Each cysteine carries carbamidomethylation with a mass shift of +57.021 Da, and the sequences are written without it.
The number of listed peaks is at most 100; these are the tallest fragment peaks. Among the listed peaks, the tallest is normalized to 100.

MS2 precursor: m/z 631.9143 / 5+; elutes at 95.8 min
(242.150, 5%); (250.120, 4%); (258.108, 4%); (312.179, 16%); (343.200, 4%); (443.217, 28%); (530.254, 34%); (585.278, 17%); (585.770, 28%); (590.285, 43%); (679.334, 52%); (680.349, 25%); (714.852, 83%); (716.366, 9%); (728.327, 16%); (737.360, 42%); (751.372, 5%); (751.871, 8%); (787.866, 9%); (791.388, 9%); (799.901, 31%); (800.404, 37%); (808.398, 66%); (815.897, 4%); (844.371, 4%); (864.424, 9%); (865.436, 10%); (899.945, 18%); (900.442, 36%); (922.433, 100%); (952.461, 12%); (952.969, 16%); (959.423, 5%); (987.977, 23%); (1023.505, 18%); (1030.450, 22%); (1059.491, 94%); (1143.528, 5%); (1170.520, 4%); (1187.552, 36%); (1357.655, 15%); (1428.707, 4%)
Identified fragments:
312.18	y2
443.22	y3
590.29	y4
737.36	y5
808.40	y6
922.43	y7
1059.49	y8
530.25	y8^2
1187.55	y9
799.90	y14^2
343.20	b4
1357.66	b12
679.33	b12^2
1428.71	b13
714.85	b13^2
864.42	b16^2
899.95	b17^2
1170.52	y9-NH3
585.77	y9-NH3^2
791.39	y14-NH3^2
242.15	int IQ
258.11	int AEG
800.40	y14^2 iso1
900.44	b17^2 iso1
Rank 1: TLAGVEDEDKWLAEGIAGIQHNAFFMHR, confident
Modified residues: none
Monoisotopic mass: 3154.5295 Da
Explained intensity: 79%
Precursor neutral mass: 3154.535 Da
Order taken from the database: T1-G4, V5-L12, G15-I16, G18-I19, H27-R28

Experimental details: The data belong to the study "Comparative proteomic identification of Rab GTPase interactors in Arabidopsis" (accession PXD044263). Biological source: Arabidopsis thaliana. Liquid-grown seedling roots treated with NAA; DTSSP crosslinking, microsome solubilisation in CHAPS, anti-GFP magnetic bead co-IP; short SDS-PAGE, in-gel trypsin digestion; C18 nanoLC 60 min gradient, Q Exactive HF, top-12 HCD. Conditions of this sample: strain: Col-0; material: roots; treatment: naphthyl acetic acid; dose: 5 µM; time: 3 days after treatment (17 days growth); medium: 0.3x Murashige and Skoog, 1% sucrose, liquid; extract: anti-GFP co-immunoprecipitation of crosslinked microsomes. Enzyme used for proteolysis: trypsin.